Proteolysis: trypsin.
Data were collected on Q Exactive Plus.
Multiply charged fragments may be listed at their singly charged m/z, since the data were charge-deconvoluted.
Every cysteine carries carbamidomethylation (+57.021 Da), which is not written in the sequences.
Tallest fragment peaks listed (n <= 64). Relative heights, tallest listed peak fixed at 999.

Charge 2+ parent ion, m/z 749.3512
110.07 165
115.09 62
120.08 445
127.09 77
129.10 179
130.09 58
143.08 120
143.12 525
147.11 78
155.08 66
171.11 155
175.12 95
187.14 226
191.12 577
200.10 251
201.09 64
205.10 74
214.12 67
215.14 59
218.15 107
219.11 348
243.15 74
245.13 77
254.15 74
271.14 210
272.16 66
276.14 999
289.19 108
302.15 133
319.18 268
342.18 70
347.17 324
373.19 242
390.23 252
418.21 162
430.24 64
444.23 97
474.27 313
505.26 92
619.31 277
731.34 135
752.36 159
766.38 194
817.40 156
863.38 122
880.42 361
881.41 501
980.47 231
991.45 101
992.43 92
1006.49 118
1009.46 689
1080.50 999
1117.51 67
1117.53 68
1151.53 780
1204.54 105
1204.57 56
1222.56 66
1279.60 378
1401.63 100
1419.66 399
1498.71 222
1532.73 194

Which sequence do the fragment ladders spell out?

From precursor m/z 749.3512 and charge 2+, the neutral mass comes to 1496.688 Da.

y ladder as read from the C-terminus, with water plus a proton (19.018) as the base:
y1 147.11: +128.09 = K
y2 218.15: +71.04 = A
y3 289.19: +71.04 = A
y4 390.23: +101.04 = T
y5 505.26: +115.03 = D
y6 619.31: +114.05 = N
y7 766.38: +147.07 = F
y8 880.42: +114.04 = N
y9 1009.46: +129.04 = E
y10 1080.50: +71.04 = A
y11 1151.53: +71.03 = A
y12 1222.56: +71.03 = A
y13 1279.60: +57.04 = G
Subtract the last y ion from the whole peptide (MH+): 218.10 = a gap that fits A + F (order open)

Stepping through the b ions from the N-terminus, beginning from a proton (1.007):
b2 219.11: +218.10 = a gap that fits A + F (order open)
b3 276.14: +57.03 = G
b4 347.17: +71.03 = A
b5 418.21: +71.04 = A

So far the sequence reads (218.10 Da)GAAAENFNDTAAK, with masses in place of the unread parts.

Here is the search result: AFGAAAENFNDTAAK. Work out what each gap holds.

AF accounts for the 218.10 gap (calc. 218.106).
Its calculated mass is 1496.690 Da, and the precursor gives 1496.688.

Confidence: very strong
Peak assignments: {"y1": 147.11, "y2": 218.15, "y3": 289.19, "y4": 390.23, "y5": 505.26, "y6": 619.31, "y7": 766.38, "y8": 880.42, "y9": 1009.46, "y10": 1080.50, "y11": 1151.53, "y12": 1222.56, "y13": 1279.60, "b2": 219.11, "b3": 276.14, "b4": 347.17, "b5": 418.21, "y1-H2O": 129.10, "y1-NH3": 130.09, "y3-NH3": 272.16, "y8-NH3": 863.38, "y9-H2O": 991.45, "y9-NH3": 992.43, "y12-H2O": 1204.57, "a2": 191.12, "a4": 319.18, "AA-CO internal": 115.09, "AA internal": 143.08, "GAA internal": 200.10, "AE internal": 201.09, "FG internal": 205.10, "AAA internal": 214.12, "GAAA internal": 271.14, "imm(F)": 120.08}